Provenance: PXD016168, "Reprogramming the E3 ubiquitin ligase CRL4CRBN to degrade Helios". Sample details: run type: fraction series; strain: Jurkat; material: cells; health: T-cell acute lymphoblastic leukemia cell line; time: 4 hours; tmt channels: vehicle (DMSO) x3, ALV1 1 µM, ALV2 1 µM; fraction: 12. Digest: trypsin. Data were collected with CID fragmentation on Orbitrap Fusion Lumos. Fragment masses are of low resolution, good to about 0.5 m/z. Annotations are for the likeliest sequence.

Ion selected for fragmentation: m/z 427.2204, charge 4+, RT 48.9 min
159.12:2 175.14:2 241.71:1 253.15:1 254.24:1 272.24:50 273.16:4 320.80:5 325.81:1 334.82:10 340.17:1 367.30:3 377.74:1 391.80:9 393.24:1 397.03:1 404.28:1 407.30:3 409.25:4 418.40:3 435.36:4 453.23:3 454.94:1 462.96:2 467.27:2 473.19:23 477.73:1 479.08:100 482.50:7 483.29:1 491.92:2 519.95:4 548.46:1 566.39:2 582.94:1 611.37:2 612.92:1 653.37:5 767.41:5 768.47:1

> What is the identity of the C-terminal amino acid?
Arginine, written R.

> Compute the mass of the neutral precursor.
Mass (neutral) 1704.852 Da, computed as (m/z − 1.00728) × 4.

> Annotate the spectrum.
175.14 is y1 +R, 272.24 is y2 +P, 519.95 is y9^2, 409.25 is y10^3 +W, 367.30 is b1 +(+229.16)-H, 334.82 is b3^2 +DW, 391.80 is b4^2 +N, 435.36 is b5^2 +S, 479.08 is b10^3, 473.19 is b10-H2O^3

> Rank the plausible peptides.
(+229.16)-HDWNSLLSHDPR, probability 0.99